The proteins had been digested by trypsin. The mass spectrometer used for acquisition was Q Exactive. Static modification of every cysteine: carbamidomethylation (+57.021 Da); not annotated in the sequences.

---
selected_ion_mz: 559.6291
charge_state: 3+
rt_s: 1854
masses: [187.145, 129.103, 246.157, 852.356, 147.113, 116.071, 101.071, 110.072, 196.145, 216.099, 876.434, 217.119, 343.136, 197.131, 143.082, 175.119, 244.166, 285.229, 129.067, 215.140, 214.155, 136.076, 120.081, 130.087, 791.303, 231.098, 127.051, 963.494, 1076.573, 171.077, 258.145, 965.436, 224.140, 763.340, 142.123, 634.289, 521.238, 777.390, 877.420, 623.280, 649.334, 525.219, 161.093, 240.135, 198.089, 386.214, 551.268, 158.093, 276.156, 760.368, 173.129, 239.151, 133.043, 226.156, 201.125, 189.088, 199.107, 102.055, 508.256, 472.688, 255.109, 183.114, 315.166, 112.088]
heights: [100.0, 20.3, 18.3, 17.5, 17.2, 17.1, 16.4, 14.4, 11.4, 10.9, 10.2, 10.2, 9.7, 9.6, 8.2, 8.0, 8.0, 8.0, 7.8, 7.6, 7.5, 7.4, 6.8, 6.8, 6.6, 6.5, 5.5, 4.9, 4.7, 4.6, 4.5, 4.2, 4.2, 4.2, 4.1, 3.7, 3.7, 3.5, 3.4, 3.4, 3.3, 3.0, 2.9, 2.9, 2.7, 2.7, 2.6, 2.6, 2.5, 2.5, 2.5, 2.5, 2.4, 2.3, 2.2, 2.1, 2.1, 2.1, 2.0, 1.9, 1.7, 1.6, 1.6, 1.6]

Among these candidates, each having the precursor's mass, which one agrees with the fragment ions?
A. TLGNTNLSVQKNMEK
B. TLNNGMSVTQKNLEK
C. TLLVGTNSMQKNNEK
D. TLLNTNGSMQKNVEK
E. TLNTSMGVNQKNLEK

Chosen: A (TLGNTNLSVQKNMEK).

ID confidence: 0.99
Peaks accounted for:
- imm Q, 101.071
- imm E, 102.055
- y1-18, 129.103
- y1-17, 130.087
- y1, 147.113
- a2, 187.145
- b2-18, 197.131
- b2, 215.140
- a3, 244.166
- y2-18, 258.145
- y2, 276.156
- int NLS, 315.166
- y4, 521.238
- y5, 649.334
- y6-17, 760.368
- y6, 777.390
- y8, 963.494
- y9, 1076.573